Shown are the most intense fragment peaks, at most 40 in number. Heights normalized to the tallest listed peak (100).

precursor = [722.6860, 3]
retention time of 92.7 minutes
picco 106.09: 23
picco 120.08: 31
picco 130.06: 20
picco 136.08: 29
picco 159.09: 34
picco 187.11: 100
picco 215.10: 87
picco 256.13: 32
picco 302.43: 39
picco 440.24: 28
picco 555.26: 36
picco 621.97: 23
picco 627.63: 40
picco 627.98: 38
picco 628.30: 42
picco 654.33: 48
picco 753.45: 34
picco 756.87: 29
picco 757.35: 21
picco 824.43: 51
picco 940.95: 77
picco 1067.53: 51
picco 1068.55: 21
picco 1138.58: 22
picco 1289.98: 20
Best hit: DVAPGTLC[+57.0215]DVAGWGIVN[+0.9840]HAGR - 0.90
Mods: carbamidomethylation on C8 and deamidation on N17
Chemical formula: C93H144N28O30S
Explained intensity: 61%
Organism: Homo sapiens
Neutral mass: 2165.036 Da
Peak labels:
159.09 imm. W
187.11 a2
215.10 b2
256.13 PGT internal
440.24 y4
555.26 y5
654.33 y6
756.87 y14++
824.43 y8
940.95 y18++
1067.53 y10
1138.58 y11

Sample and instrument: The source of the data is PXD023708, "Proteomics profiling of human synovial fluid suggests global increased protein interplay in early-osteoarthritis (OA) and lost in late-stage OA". Origin (species): Homo sapiens. Sample conditions: material: synovial fluid; clinical group: knee osteoarthritis. Digested with trypsin. Instrument: Q Exactive HF-X, HCD.